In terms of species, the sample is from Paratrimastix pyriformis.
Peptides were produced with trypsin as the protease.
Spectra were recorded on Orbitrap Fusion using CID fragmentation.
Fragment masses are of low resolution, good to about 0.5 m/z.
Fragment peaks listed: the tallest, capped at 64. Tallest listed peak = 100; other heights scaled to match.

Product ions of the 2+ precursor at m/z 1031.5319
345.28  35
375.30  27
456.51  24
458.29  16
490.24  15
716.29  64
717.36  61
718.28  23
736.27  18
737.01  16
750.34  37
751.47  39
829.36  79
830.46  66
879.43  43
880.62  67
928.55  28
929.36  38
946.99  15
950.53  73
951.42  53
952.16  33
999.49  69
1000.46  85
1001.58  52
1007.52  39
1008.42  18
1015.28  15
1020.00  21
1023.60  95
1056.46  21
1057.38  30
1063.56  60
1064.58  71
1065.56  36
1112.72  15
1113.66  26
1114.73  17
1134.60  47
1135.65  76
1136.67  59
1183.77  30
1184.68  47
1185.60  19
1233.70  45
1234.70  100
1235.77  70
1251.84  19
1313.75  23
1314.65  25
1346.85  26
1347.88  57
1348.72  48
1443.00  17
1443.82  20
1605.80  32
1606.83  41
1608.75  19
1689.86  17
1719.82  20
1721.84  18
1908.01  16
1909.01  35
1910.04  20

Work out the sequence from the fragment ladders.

The precursor's neutral mass is 2061.049 Da, given m/z 1031.5319 and charge 2+.

The y series goes from the C-terminus, and its starting value is water plus a proton (19.018):
y? 375.30: +356.28 = an unresolved gap
y? 490.24: +114.94 = D
y? 716.29: +226.05 = maybe E + P, or L/I + L/I; order not shown
y? 829.36: +113.07 = L/I
y? 928.55: +99.19 = V
y? 999.49: +70.94 = A
y? 1112.72: +113.23 = L/I
y? 1183.77: +71.05 = A
Beyond the last y ion, up to the whole peptide (MH+): 878.29 = an unresolved gap

b series, N-terminal end first, starting from the mass of a proton (1.007):
b1 345.28: +344.27 = D with the terminal +229.16
b2 458.29: +113.01 = L/I
b4 750.34: +292.05 = maybe E + Y; order not shown
b5 879.43: +129.09 = E
b6 950.53: +71.10 = A
b7 1063.56: +113.03 = L/I
b8 1134.60: +71.04 = A
b9 1233.70: +99.10 = V
b10 1346.85: +113.15 = L/I
b11 1443.82: +96.97 = P

The complement of y 490.24 lies 129.00 from b 1443.82: E

Combined: [TMT6plex]-DL[292.05 Da]EALAVLPED[356.28 Da]. These steps give only the mass of each gap. Mass does not tell L from I, so L stands for either.

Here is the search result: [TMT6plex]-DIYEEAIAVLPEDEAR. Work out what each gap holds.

YE accounts for the 292.05 gap (calc. 292.106).
EAR accounts for the 356.28 gap (calc. 356.181).
The peptide's calculated mass is 2061.047 Da.

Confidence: secure
Peak identities: b1 at 345.28, y3 at 375.30, b2 at 458.29, y4 at 490.24, y6 at 716.29, b4 at 750.34, y7 at 829.36, b5 at 879.43, y8 at 928.55, b6 at 950.53, b6+i at 951.42, y9 at 999.49, b7 at 1063.56, y10 at 1112.72, b8 at 1134.60, y11 at 1183.77, b9 at 1233.70, b10 at 1346.85, b11 at 1443.82